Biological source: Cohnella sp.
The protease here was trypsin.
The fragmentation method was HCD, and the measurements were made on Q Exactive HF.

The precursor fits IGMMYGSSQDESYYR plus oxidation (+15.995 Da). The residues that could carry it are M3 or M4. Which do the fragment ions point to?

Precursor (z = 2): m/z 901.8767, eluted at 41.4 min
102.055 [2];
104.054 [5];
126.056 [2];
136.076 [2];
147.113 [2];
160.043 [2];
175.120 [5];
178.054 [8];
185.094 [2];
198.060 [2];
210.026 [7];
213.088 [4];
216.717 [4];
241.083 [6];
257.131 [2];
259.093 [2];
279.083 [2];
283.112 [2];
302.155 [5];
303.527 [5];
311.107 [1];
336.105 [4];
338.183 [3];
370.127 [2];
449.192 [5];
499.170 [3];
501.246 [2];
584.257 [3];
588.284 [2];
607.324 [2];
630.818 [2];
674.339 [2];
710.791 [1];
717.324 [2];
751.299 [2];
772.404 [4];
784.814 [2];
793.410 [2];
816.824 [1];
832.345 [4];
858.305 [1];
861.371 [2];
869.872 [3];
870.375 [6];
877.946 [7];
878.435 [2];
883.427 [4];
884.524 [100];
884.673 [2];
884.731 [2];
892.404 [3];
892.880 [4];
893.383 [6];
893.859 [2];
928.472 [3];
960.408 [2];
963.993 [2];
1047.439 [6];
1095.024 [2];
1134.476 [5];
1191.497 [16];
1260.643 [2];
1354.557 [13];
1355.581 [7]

It sits on M4: IGMM[Oxidation]YGSSQDESYYR. b3 at 302.155 and y12²⁺ at 751.299 can be explained by M4 but not by M3.

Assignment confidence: very strong
Peak assignments: 175.120 y1 +R, 338.183 y2 +Y, 501.246 y3 +Y, 588.284 y4 +S, 717.324 y5 +E, 832.345 y6 +D, 960.408 y7 +Q, 1047.439 y8 +S, 1134.476 y9 +S, 1191.497 y10 +G, 1354.557 y11 +Y, 751.299 y12²⁺ +M[Oxidation], 816.824 y13²⁺ +M, 302.155 b3 +IGM, 449.192 b4 +M[Oxidation], 869.872 parent-CH4SO²⁺, 892.880 parent-H2O²⁺, 336.105 internal-GMM[Oxidation], 499.170 internal-GMM[Oxidation]Y, 102.055 imm. E, 104.054 imm. M, 136.076 imm. Y, 870.375 parent-CH4SO²⁺ 13C, 893.383 parent-H2O²⁺ 13C